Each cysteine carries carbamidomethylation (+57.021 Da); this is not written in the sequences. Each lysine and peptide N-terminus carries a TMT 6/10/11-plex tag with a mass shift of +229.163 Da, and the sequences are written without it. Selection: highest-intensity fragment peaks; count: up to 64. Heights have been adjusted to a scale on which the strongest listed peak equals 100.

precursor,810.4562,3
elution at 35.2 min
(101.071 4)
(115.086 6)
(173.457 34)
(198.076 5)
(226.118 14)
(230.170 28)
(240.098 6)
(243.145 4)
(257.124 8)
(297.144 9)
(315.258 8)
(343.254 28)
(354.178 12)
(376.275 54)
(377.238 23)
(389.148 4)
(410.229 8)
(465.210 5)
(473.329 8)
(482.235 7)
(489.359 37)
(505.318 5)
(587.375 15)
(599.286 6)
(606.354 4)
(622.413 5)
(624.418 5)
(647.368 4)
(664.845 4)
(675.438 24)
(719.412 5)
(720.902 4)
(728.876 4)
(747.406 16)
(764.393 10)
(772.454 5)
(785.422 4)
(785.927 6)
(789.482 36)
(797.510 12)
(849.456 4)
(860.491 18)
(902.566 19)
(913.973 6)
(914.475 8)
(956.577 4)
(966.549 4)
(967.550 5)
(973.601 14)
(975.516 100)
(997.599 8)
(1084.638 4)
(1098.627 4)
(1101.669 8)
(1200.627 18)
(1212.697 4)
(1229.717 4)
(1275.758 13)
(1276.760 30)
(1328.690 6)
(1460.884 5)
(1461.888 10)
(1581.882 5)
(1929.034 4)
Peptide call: FPLCIDPQQQALNWIK (99%)
Molecular formula: C107[13C]8H179N25[15N]2O28S; Theoretical neutral mass: 2428.3343 Da; Precursor mass error: +5.1 ppm; Share of listed intensity explained: 63%; Protein match: Dynein axonemal heavy chain 10 (DNAH10, Q8IVF4); Protein's organism: Homo sapiens; Precursor neutral mass: 2428.347 Da
Fragment annotation: {"101.071": "immonium Q", "226.118": "internal-PQ", "230.170": "tag ion", "257.124": "internal-QQ", "354.178": "internal-PQQ", "376.275": "y1", "377.238": "b1", "389.148": "internal-CID", "482.235": "internal-PQQQ", "489.359": "y2", "587.375": "b3", "599.286": "internal-PLCID", "675.438": "y3", "719.412": "y10-NH3++", "747.406": "b4", "772.454": "y4-NH3", "789.482": "y4", "860.491": "b5", "902.566": "y5", "956.577": "y6-NH3", "973.601": "y6", "975.516": "b6", "1084.638": "y7-NH3", "1101.669": "y7", "1200.627": "b8", "1212.697": "y8-NH3", "1229.717": "y8", "1328.690": "b9"}

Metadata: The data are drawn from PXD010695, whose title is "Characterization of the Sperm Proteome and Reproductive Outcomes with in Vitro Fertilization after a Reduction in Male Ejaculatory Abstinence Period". Sample from Homo sapiens. Sample details: material: sperm from semen; clinical group: normal. The peptides result from digestion with trypsin. Recorded with HCD fragmentation (instrument: Orbitrap Fusion).